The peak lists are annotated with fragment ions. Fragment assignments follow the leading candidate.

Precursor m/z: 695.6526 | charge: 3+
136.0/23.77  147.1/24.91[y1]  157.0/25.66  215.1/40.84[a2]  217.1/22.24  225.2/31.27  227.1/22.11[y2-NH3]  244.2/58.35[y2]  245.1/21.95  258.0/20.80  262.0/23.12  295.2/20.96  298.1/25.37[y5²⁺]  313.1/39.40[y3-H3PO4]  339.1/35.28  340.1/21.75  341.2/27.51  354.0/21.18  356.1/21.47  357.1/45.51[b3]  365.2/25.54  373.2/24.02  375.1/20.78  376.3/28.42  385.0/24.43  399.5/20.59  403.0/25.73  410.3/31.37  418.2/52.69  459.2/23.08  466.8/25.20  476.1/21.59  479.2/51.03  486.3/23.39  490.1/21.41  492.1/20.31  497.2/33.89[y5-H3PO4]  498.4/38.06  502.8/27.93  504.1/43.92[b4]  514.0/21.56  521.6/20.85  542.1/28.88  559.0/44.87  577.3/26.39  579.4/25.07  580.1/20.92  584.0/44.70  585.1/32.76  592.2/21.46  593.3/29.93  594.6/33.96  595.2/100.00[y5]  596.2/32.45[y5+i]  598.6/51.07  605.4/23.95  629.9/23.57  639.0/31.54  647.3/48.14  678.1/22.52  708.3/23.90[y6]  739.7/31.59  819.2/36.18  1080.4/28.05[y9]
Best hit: ELNFVTDSVDQELPSS(+79.97)PK (very strong, 98%)
Modifications: phosphorylation on S16
Monoisotopic mass: 2083.9351 Da
Matched intensity: 26%
Protein match: Centrosomal protein of 76 kDa (Cep76, Q0VEJ0)
Protein's organism: Mus musculus
Observed mass: 2083.936 Da

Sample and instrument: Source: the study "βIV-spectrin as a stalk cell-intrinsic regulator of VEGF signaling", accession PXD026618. Origin (species): Mus musculus. Experimental condition: material: endothelial cells; extract: phosphopeptide enrichment, Fe-NTA. The measurements were made on Orbitrap Fusion Lumos. Fragment masses are of low resolution, good to about 0.5 m/z.